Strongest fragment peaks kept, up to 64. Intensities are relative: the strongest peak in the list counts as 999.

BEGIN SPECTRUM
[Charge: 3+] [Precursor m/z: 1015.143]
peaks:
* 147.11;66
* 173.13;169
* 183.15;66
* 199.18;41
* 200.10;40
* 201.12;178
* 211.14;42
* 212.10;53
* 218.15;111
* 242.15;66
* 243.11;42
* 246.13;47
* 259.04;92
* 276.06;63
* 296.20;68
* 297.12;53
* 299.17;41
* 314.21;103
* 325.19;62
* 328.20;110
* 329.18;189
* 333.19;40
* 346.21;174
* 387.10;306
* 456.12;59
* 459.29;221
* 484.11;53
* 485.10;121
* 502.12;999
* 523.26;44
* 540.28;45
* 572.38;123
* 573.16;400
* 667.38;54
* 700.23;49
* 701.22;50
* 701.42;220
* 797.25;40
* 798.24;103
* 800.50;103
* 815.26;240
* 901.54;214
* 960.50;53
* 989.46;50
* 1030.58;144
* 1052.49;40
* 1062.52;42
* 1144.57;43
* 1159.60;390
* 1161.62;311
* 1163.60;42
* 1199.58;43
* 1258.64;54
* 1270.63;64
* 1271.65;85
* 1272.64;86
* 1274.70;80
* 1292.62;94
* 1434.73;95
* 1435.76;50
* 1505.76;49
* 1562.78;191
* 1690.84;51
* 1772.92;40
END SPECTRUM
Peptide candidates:
#1 C(+39.99)DQDAQNPLSAGLQGAC(+57.02)LMETVELLQAK [likely, 75%]
Precursor neutral mass: 3042.407 Da
Fragment matches: 502.12 [b4]; 573.16 [b5]; 1161.62 [y10]; 387.10 [b3]; 815.26 [b7]; 459.29 [y4]; 701.42 [y6]; 901.54 [y8]; 1562.78 [y14]; 329.18 [y3-NH3]; 201.12 [y2-NH3]; 346.21 [y3]; 1030.58 [y9]; 572.38 [y5]; 485.10 [b4-NH3]; 218.15 [y2]; 328.20 [y3-H2O]; 798.24 [b7-NH3]; 800.50 [y7]; 1434.73 [y12]; 259.04 [b2]; 1271.65 [y24(2+)]; 1274.70 [y11]; 183.15 [int(PL-CO)]; 242.15 [int(LQ)]; 147.11 [y1]; 325.19 [int(NPL)]; 212.10 [int(NP)]; 484.11 [b4-H2O]; 1690.84 [y15]; 701.22 [b6]; 1505.76 [y13]; 211.14 [int(PL)]; 243.11 [int(QN)]; 1163.60 [y22-NH3(2+)]; 299.17 [int(GLQ)]; 797.25 [b7-H2O]; 200.10 [int(AQ)]

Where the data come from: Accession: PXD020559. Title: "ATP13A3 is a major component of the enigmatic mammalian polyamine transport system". The sample under study is from Cricetulus griseus. Sample details: strain: CHO cells; material: cells; extract: membrane fraction. Protein digestion was performed with trypsin. Data acquired on Q Exactive HF. Where isotope peaks gave a fragment's charge, it was converted to its singly charged m/z.